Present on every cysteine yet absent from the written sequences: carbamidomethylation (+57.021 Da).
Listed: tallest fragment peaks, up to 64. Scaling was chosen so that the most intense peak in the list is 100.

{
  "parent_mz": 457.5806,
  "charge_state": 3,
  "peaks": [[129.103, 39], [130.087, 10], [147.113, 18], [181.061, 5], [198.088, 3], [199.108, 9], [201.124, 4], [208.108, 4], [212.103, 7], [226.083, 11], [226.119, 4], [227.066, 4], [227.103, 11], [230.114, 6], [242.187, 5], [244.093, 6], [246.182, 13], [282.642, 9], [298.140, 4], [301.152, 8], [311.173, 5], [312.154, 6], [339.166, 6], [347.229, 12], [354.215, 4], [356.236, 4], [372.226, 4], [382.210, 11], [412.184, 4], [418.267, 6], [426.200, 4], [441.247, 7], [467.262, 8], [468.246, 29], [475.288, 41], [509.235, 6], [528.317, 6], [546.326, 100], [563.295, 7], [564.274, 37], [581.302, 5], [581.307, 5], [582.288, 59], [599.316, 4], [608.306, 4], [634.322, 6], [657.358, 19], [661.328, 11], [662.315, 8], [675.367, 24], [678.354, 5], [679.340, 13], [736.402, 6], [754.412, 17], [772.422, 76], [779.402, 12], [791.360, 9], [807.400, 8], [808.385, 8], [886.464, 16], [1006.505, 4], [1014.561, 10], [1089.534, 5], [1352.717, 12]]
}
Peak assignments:
546.33 y(6)
772.42 y(8)
582.29 b(5)-17
475.29 y(5)
129.10 y(1)-18
468.25 b(4)-17
675.37 y(7)
657.36 y(7)-18
147.11 y(1)
754.41 y(8)-18
886.46 y(9)
679.34 b(6)-17
246.18 y(2)
347.23 y(3)
226.08 b(2)-18
227.10 int. PE
130.09 y(1)-17
1014.56 y(10)
199.11 int. PE-28
807.40 b(7)-18
301.15 int. AGAT
467.26 b(4)-18
808.39 b(7)-17
212.10 int. NP
418.27 y(4)
339.17 b(3)-18
528.32 y(6)-18
230.11 int. GAT
244.09 b(2)
242.19 int. IK
581.30 b(5)-18
678.35 b(6)-18
1006.51 b(10)-18
227.07 b(2)-17
599.32 b(5)
201.12 y(4)-17^2+
412.18 int. NPEA
298.14 int. PEA
426.20 int. PEAGA
Proposed peptides:
1) QDIKNPEAGATVK - very high, 99%
PTMs: none; Formula: C58H99N17O21; Intensity explained: 77%; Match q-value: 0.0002; Measured neutral mass: 1369.720 Da; Residues the ladder does not order: Q1-D2

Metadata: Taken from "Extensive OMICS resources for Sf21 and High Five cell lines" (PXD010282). The study covers Spodoptera frugiperda and Trichoplusia ni. Sample conditions: strain: High Five; material: cells; extract: tryptic peptides, high pH reversed-phase prefractionated; method: MaxQuant Andromeda peak list, HCD FTMS. Proteins were subjected to digestion with trypsin. Note that fragments of known charge are reported as if singly charged.